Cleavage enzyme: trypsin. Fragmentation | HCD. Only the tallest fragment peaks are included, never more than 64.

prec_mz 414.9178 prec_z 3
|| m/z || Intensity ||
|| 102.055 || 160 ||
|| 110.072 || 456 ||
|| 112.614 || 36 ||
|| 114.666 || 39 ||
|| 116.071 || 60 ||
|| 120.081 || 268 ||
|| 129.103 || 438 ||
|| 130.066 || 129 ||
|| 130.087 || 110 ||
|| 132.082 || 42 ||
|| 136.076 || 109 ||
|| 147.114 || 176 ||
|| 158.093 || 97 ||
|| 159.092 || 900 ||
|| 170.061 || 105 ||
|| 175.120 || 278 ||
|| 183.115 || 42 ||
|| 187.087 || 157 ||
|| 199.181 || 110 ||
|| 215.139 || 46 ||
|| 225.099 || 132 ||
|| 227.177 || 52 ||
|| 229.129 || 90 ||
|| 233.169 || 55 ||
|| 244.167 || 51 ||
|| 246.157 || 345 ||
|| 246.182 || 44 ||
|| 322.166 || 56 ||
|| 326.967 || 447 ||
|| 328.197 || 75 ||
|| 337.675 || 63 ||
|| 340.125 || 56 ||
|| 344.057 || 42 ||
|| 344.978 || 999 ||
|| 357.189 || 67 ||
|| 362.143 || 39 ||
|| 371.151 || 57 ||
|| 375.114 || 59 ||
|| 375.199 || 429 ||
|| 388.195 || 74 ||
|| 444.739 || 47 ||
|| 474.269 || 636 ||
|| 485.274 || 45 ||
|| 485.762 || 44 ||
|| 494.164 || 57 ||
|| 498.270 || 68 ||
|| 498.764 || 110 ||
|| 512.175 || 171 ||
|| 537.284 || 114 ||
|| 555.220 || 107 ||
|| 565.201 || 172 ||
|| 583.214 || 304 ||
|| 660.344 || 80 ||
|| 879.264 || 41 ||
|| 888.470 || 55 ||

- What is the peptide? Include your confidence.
  KLILTHFSQR
Confidence in the match: near certain, 99%

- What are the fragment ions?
  immonium H 110.072, y(1) 175.120, immonium F 120.081, y(4) 537.284, y(1)-NH3 158.093, y(6)^2 388.195, y(5)^2 337.675, y(7) 888.470, y(7)^2 444.739

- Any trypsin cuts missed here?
  Yes: after K1 (1 in all).